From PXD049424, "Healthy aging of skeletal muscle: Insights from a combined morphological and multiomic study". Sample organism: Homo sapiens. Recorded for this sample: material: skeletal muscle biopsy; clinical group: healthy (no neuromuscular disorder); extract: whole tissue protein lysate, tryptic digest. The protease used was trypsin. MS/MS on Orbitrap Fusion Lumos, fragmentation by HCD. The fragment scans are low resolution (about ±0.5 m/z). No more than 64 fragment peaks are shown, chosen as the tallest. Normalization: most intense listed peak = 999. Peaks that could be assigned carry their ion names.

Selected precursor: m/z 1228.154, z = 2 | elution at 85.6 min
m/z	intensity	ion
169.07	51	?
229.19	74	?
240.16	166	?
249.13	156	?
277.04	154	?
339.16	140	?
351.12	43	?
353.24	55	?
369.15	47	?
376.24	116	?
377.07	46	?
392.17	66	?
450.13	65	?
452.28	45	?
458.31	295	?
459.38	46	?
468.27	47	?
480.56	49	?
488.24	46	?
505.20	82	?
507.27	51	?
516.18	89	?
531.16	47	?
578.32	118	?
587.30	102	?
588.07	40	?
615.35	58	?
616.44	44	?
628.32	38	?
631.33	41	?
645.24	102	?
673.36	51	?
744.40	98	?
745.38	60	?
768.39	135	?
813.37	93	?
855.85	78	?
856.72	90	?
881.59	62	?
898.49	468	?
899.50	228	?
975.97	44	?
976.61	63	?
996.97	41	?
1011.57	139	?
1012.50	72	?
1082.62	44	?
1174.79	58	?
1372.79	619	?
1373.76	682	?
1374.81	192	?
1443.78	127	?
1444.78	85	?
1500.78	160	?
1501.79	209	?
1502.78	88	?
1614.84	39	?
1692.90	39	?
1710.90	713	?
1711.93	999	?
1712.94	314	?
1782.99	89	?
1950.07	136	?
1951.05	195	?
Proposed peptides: not identified